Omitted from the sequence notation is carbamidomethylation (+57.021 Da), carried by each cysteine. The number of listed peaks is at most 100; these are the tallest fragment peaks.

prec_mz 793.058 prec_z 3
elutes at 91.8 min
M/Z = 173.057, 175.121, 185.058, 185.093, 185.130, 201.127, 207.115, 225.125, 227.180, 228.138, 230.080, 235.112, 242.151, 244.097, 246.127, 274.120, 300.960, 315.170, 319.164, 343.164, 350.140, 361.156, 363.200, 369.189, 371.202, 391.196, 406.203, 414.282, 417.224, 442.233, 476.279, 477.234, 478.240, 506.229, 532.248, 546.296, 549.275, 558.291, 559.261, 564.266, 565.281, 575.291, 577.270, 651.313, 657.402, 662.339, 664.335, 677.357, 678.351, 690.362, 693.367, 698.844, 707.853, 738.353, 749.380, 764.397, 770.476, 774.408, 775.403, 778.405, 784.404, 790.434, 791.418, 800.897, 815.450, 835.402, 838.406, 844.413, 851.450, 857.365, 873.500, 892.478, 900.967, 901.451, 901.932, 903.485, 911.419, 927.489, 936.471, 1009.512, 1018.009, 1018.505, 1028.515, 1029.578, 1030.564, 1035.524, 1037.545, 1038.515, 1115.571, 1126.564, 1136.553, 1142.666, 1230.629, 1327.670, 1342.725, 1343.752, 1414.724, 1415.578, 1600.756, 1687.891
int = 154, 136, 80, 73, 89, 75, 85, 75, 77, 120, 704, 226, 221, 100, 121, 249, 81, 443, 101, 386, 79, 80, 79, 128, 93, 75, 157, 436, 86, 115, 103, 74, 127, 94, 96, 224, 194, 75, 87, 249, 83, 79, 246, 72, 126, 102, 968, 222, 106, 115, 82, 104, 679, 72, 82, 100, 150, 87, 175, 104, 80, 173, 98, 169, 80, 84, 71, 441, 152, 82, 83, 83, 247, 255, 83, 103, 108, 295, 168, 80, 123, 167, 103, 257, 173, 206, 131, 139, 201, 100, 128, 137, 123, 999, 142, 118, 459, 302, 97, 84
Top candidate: DGGIYAISWSPDSTHLLSASGDK, 99%
Mods: none | Chemical formula: C104H157N27O37 | Explained intensity: 55% | Bond coverage: 18 of 22 | Taxon: Homo sapiens | Precursor neutral mass: 2376.152 Da | Termini: one end was not made by the enzyme | Order not shown by the fragments: D1-G2, S13-T14, G21-K23
Fragment ions: {"1327.670": "y13", "664.335": "y13(2+)", "230.080": "b3", "707.853": "y14(2+)", "315.170": "a4", "844.413": "y16(2+)", "343.164": "b4", "927.489": "y9", "274.120": "y6-17(2+)", "564.266": "y6", "900.967": "y17(2+)", "577.270": "b6", "235.112": "int. YA", "677.357": "y7", "1115.571": "y11", "549.275": "y11-18(2+)", "790.434": "y8", "800.897": "y15(2+)", "936.471": "y18(2+)", "1018.505": "y19(2+) isotope", "406.203": "y4", "173.057": "b2", "1230.629": "y12", "1018.009": "y19(2+)", "228.138": "int. GGI", "690.362": "b7", "698.844": "y14-18(2+)", "319.164": "y3", "1600.756": "y15", "506.229": "b5", "185.130": "int. AI", "559.261": "b6-18", "207.115": "int. YA-28", "835.402": "y16-18(2+)", "361.156": "int. SWS", "558.291": "y11(2+)", "201.127": "int. IS", "477.234": "y5", "185.093": "int. SP", "651.313": "int. PDSTHL"}

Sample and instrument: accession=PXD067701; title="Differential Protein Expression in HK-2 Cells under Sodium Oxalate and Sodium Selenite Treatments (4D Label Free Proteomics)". The origin of the sample is Homo sapiens. Experimental condition: strain: HK-2; material: cells. The digestion used trypsin. The mass spectrometer used was Q Exactive, with HCD as the fragmentation method.